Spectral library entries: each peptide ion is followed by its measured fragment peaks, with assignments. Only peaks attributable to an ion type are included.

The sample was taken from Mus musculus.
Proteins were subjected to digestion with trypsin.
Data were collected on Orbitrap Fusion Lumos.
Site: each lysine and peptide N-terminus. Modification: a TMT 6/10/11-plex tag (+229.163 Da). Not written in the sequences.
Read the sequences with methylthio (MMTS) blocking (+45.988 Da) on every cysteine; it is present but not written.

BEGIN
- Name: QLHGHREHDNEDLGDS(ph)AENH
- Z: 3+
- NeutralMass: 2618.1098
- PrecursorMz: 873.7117
#mz	height	annotation
110.071	100.00	H immonium
156.076	84.42	y1
230.170	38.31	cleaved tag
252.109	13.56	y2-H2O
253.093	26.42	y2-NH3
270.119	36.69	y2
330.234	11.85	a1
358.229	43.65	b1
381.151	6.92	y3-H2O
399.162	7.47	y3
471.312	22.90	b2
539.220	9.52	y5-H3PO4
544.299	6.28	b7++
608.371	14.51	b3
665.394	7.12	b4
670.344	33.79	b9++
670.845	41.38	b9++ isotope
727.363	7.92	b10++
727.863	10.42	b10++ isotope
774.456	7.79	a5
791.887	16.06	b11++
802.449	6.45	b5
824.358	15.19	y8-H3PO4
840.892	12.05	b12-NH3++
841.051	24.44	prec-H3PO4+++
849.400	49.66	b12++
849.901	86.13	b12++ isotope
905.941	7.04	b13++
934.453	8.87	b14++
983.457	9.75	b15-NH3++
991.963	8.33	b15++
1026.477	9.64	b16-H3PO4++
1026.977	17.13	b16-H3PO4++ isotope
1126.518	8.02	b18-H3PO4++
1183.537	16.91	b19-H3PO4++
1184.038	36.77	b19-H3PO4++ isotope
1339.678	8.55	b9
END
ID confidence: 0.99

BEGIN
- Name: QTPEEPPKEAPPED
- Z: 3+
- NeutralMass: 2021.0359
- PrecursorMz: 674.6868
#mz	height	annotation
102.055	5.15	E immonium
195.113	8.07	int. PP
199.107	6.32	int. TP
227.102	16.49	int. PE
230.170	23.71	cleaved tag
245.077	6.08	y2-H2O
263.087	2.62	y2
324.155	8.43	int. EPP
330.234	4.07	a1
342.129	2.80	y3-H2O
356.145	2.26	int. PEE
358.229	18.59	b1
360.140	37.67	y3
431.281	4.51	a2
439.182	2.56	y4-H2O
441.266	2.47	b2-H2O
455.318	2.27	int. PK
457.193	100.00	y4
459.276	33.52	b2
487.308	1.81	int. KE
528.229	1.78	y5
552.370	2.10	int. PPK
584.360	4.10	int. PKE
604.821	10.63	y9++
655.397	5.26	int. PKEA
657.376	3.22	a4
681.413	9.32	int. EPPK
683.392	9.84	b8++
685.371	16.59	b4
738.908	3.89	b9-H2O++
739.409	6.14	b9-H2O++ isotope
747.914	43.90	b9++
748.415	62.84	b9++ isotope
752.450	13.27	int. PPKEA
774.427	4.10	b10-H2O++
774.927	6.60	b10-H2O++ isotope
783.432	42.21	b10++
783.933	62.60	b10++ isotope
786.419	8.32	a5
796.404	2.12	b5-H2O
814.414	33.57	b5
1111.582	2.78	y8
1112.584	2.88	y8 isotope
1208.635	3.95	y9
1209.638	4.75	y9 isotope
END
ID confidence: 0.99

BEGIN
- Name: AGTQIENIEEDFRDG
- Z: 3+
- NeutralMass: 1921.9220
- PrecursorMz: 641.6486
#mz	height	annotation
101.071	6.73	Q immonium
102.055	17.11	E immonium
120.080	19.90	F immonium
230.170	38.48	cleaved tag
301.207	7.77	b1
330.141	5.35	y3-NH3
347.167	5.36	y3
357.176	5.24	int. IEN
358.228	7.77	b2
419.203	6.04	int. DFR
441.266	10.55	b3-H2O
459.276	18.14	b3
494.235	41.89	y4
559.340	13.68	a4
569.325	7.00	b4-H2O
587.335	100.00	b4
609.262	8.87	y5
672.425	8.91	a5
700.419	30.44	b5
738.305	19.08	y6
829.461	26.64	b6
849.338	7.79	y7-H2O
867.348	35.50	y7
943.505	29.69	b7
980.431	7.83	y8
1077.450	4.36	y9-NH3
1094.475	13.60	y9
1223.517	4.83	y10
1224.521	4.91	y10 isotope
END
ID confidence: 0.99

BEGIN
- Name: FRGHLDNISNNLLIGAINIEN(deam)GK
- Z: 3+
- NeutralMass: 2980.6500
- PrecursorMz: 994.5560
#mz	height	annotation
110.071	2.20	H immonium
120.081	3.13	F immonium
200.139	4.99	int. NI-CO
228.133	5.61	int. NI
229.093	2.97	int. NN
230.170	32.23	cleaved tag
242.150	4.19	int. IGA
316.124	3.99	int. SNN
356.192	3.78	int. GAIN
376.275	16.89	y1
429.208	2.19	int. NISN
433.296	93.80	y2
478.268	22.71	b6++
526.777	5.28	b7-NH3++
530.313	2.50	y3-H2O
533.339	2.96	b2
535.289	17.70	b7++
548.323	38.62	y3
583.317	4.22	b8-NH3++
591.832	9.95	b8++
626.341	3.50	b9-H2O++
635.347	5.33	b9++
635.849	5.71	b9++ isotope
659.355	5.49	y4-H2O
677.366	31.69	y4
683.360	3.08	b10-H2O++
683.859	3.79	b10-NH3++
692.370	22.66	b10++
740.385	2.94	b11-H2O++
740.880	15.67	b11-NH3++
749.391	100.00	b11++
790.449	7.62	y5
797.421	10.01	b12-NH3++
805.932	53.32	b12++
848.475	5.02	y14-NH3++
853.965	6.56	b13-NH3++
862.474	24.33	b13++
862.975	38.18	b13++ isotope
887.464	2.76	y6-NH3
904.492	22.14	y6
919.016	7.21	b14++
919.519	10.64	b14++ isotope
938.505	4.53	b6-NH3
939.515	4.88	b6-NH3 isotope
947.528	10.13	b15++
948.028	16.03	b15++ isotope
955.529	18.19	b6
974.535	2.52	b16-NH3++
983.045	6.79	b16++
983.546	9.78	b16++ isotope
1017.575	10.50	y7
1069.574	4.60	b7
1088.611	5.91	y8
1145.634	22.66	y9
1154.662	4.93	a8
1182.653	2.92	b8
1241.700	2.25	y10-NH3
1258.719	9.69	y10
1269.692	2.31	b9
1371.799	4.47	y11
1497.767	3.94	b11
1582.860	4.77	a12
1583.869	5.36	a12 isotope
1610.854	2.33	b12
1695.944	2.70	y14-NH3
1696.946	4.00	y14-NH3 isotope
END
ID confidence: 0.99